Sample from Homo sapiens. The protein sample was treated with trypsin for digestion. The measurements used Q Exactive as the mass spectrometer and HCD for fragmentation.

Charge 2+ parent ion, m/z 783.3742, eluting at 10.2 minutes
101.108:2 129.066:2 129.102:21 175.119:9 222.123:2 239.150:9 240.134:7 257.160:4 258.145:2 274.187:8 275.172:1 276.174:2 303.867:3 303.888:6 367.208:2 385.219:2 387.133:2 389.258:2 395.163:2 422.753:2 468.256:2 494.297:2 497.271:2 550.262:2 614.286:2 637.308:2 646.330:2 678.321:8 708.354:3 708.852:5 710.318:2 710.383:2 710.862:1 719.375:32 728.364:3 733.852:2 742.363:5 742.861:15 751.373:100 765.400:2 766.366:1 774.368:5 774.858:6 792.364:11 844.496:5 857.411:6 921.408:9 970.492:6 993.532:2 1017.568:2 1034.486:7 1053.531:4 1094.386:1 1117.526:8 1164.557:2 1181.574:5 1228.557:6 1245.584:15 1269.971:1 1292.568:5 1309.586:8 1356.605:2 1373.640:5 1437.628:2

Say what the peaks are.
precursor-CH4SO 2+ 751.373
y10-CH4SO 1245.584
y6 792.364
y7 921.408
b2-H2O 239.150
y1 175.119
y10 1309.586
y2 274.187
y5 678.321
y9-CH4SO 1117.526
y8 1034.486
b2-NH3 240.134
precursor-NH3 2+ 774.858
y8-CH4SO 970.492
y7-CH4SO 857.411
b10-CH4SO 1228.557
y11-CH4SO 1373.640
b10 1292.568
b2 257.160
y6-CH4SO 728.364
y11-H2O 2+ 710.318
b3 385.219
b4-CH4SO 468.256
a1 101.108
b6-CH4SO 710.383
y4 550.262
b3-H2O 367.208

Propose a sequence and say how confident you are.
1. KQQM[Oxidation]LENQM[Oxidation]EVR (high, 99%)

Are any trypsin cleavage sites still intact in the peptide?
1; cleavage was missed after K1.

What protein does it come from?
Spectrin beta chain, non-erythrocytic 1 (SPTBN1, Q01082), residues 1421 to 1432.

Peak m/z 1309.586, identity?
Ion y10 is the peak at m/z 1309.586: the last 10 residues (QMLENQMEVR), charge 1+.

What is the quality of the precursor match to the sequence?
Compared with the calculated m/z (783.3742), the error amounts to +0.1 ppm.